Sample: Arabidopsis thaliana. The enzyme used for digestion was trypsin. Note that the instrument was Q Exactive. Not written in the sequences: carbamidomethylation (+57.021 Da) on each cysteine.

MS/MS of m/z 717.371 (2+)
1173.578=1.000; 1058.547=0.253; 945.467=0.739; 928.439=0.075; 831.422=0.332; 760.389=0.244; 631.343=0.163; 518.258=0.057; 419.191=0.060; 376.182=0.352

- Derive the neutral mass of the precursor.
  The m/z less the proton mass (1.00728), all multiplied by 2, is 1432.727 Da.

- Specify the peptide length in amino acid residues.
  It contains 12 residues.

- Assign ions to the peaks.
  {"419.191": "y3 +EDR", "518.258": "y4 +V", "631.343": "y5 +L", "760.389": "y6 +E", "831.422": "y7 +A", "945.467": "y8 +N", "1058.547": "y9 +I", "1173.578": "y10 +D", "928.439": "y8-NH3"}

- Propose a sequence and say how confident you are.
  LFDINAELVEDR, very high

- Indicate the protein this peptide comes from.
  Beta-adaptin-like protein B (BETAB-AD, Q9SUS3), residues 150 to 161; number of other genes with the same peptide: 5.

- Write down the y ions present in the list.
  y3, y4, y5, y6, y7, y8, y9 and y10.

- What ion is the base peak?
  The m/z 1173.578 peak is y10, meaning the last 10 residues (DINAELVEDR), charge 1+.